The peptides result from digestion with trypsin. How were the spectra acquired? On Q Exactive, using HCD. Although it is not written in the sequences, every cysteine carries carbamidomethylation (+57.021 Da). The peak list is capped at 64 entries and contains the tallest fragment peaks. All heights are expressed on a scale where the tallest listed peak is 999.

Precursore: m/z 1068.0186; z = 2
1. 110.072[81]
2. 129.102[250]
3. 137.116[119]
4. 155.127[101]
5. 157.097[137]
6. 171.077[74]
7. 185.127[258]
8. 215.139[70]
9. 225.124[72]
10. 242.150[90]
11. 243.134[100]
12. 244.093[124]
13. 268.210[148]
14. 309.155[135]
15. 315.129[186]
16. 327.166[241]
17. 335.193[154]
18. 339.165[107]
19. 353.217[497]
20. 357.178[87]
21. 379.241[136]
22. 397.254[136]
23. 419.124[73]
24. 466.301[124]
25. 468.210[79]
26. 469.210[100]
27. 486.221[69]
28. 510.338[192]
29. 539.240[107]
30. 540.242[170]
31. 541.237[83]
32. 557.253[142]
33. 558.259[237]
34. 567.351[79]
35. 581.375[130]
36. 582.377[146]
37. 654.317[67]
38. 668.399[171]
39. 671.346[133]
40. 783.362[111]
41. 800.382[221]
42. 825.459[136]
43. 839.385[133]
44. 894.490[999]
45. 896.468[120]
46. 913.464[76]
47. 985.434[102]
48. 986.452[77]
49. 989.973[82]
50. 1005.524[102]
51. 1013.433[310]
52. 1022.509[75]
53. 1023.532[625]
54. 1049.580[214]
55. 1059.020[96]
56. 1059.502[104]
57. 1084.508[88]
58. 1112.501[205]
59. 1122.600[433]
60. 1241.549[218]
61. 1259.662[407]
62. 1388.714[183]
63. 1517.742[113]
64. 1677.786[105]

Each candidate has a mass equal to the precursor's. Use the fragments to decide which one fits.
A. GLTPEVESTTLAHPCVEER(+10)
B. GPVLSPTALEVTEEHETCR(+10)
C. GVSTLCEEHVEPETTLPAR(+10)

C = GVSTLCEEHVEPETTLPAR(+10). In terms of matched b and y ions, the counts are 1 for A, 1 for B and 18 for C.

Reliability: 99%
Ion assignments:
  110.072 immonium H
  129.102 a2
  157.097 b2
  185.127 y1
  215.139 int TL
  327.166 b4-H2O
  353.217 y3
  419.124 int CEE
  466.301 y4
  567.351 y5
  668.399 y6
  839.385 y14^2+
  894.490 y8
  985.434 a9
  989.973 y17^2+
  1005.524 y9-H2O
  1013.433 b9
  1023.532 y9
  1059.020 parent-H2O^2+
  1059.502 parent-NH3^2+
  1084.508 a10
  1112.501 b10
  1122.600 y10
  1241.549 b11
  1259.662 y11
  1388.714 y12
  1517.742 y13
  1677.786 y14